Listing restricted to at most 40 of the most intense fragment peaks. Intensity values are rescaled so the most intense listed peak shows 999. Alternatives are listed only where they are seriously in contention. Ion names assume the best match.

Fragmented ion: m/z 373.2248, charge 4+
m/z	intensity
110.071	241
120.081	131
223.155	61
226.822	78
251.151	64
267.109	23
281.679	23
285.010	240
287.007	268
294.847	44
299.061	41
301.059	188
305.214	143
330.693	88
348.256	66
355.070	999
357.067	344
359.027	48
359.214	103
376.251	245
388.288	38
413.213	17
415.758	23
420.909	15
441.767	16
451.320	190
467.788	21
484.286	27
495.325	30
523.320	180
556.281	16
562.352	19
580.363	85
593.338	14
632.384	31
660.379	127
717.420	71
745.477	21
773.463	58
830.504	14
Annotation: 451.320 [y1 +K(tmtpro)], 580.363 [y2 +E], 717.420 [y3 +H], 359.214 [y3++], 830.504 [y4 +I], 415.758 [y4++], 484.286 [y5++ +H], 376.251 [b1 +(tmtpro)-A], 523.320 [b2 +F], 660.379 [b3 +H], 330.693 [b3++], 773.463 [b4 +I], 562.352 [y2-H2O], 281.679 [y2-H2O++], 348.256 [a1], 495.325 [a2], 632.384 [a3], 110.071 [H immonium], 120.081 [F immonium], 305.214 [whole tag]
Likeliest peptide: (tmtpro)-AFHIHEK(tmtpro) (confidence 0.99)
Modified residues: a TMTpro tag on the N-terminus and a TMTpro tag on K7
Calculated mass: 1488.8698 Da
Precursor error: +0.2 ppm
Bond coverage: 6 of 6
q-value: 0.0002
Precursor neutral mass: 1488.870 Da

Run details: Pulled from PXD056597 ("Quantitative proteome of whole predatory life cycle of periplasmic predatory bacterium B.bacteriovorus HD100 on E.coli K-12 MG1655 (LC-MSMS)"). Biological source: Bdellovibrio bacteriovorus HD100. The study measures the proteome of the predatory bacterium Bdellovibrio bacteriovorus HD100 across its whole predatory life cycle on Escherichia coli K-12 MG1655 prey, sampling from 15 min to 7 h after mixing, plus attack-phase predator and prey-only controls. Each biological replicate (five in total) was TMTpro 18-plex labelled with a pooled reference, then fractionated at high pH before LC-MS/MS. Sample details: strain: HD100 and K-12 MG1655; material: cell pellet; genotype: wild type; medium: Ca/HEPES buffer. For digestion, trypsin was used. Data were collected on Orbitrap Fusion Lumos.